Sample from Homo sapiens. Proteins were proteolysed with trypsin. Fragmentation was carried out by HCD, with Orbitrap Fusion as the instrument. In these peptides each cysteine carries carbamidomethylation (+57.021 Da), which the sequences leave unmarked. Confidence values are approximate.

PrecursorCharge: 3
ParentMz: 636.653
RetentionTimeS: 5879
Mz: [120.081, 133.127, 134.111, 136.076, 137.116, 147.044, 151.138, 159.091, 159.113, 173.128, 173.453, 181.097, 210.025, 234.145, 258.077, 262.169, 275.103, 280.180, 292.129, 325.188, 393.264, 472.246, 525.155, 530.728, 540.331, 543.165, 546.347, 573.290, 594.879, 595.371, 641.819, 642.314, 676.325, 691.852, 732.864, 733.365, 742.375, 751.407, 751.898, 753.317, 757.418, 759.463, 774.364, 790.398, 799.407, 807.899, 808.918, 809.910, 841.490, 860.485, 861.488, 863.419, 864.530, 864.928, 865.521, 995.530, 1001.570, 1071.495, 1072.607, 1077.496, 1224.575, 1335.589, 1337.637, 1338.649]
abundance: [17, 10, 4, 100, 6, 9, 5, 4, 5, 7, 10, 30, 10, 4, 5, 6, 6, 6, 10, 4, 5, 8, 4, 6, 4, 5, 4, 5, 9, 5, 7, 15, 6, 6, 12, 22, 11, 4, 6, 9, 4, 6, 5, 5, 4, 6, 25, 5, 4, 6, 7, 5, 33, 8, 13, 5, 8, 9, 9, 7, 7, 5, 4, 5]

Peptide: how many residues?
16 residues in total.

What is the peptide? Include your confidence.
YQDDNSLAHPNLFIEK[Label:2H(4)] (near certain)

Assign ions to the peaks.
  136.076 immonium Y
  808.918 y14++
  120.081 immonium F
  292.129 b2+
  133.127 y1-H2O+
  1072.607 y9+
  1001.570 y8+
  275.103 b2-NH3+
  280.180 y2+
  262.169 y2-H2O+
  151.138 y1+
  393.264 y3+
  325.188 int PNL
  134.111 y1-NH3+
  751.407 y13++
  540.331 y4+

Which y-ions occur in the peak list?
y1, y2, y3, y4, y8, y9, y13 and y14.

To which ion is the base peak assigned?
The signal at m/z 136.076 corresponds to immonium Y, namely the immonium ion of tyrosine.